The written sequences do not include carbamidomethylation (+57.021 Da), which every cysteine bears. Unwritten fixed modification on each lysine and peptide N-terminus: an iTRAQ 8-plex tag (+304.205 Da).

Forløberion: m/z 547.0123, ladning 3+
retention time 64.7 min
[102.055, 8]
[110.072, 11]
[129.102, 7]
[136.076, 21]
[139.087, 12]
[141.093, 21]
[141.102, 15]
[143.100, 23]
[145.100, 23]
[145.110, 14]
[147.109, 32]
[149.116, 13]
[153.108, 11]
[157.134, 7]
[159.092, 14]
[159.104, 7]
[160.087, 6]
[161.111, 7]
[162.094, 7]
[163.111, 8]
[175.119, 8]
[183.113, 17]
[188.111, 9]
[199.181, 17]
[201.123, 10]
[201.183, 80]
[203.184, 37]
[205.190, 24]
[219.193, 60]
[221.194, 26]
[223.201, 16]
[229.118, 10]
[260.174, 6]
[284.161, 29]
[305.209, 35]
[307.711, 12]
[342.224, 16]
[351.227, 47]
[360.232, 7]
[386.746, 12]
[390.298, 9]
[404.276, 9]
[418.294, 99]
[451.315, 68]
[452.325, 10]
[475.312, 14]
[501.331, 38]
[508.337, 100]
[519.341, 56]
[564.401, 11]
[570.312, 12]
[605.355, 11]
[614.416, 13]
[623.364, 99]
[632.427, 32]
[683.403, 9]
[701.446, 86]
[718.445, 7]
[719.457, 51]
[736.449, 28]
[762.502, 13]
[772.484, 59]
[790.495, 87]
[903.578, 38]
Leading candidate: LTLSALLDGK
Assignment confidence: likely
Also possible: LTLSALIDGK [long shot]
The sequence fits with Ile and with Leu.
Precursor neutral mass: 1638.015 Da
Marked peaks (first sequence): 183.11 = int LS-H2O; 201.12 = int LS; 229.12 = int LD; 305.21 = cleaved tag; 390.30 = a_1; 418.29 = b_1; 451.32 = y_1; 501.33 = b_2-H2O; 508.34 = y_2; 519.34 = b_2; 605.36 = y_3-H2O; 614.42 = b_3-H2O; 623.36 = y_3; 632.43 = b_3; 701.45 = b_4-H2O; 719.46 = b_4; 736.45 = y_4; 762.50 = a_5; 772.48 = b_5-H2O; 790.50 = b_5; 903.58 = b_6

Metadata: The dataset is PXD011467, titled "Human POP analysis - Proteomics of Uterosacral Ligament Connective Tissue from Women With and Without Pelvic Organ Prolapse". Sample source (organism): Homo sapiens. Conditions of this sample: material: uterosacral ligament connective tissue. Digest: trypsin. Mass spectrometer: Q Exactive.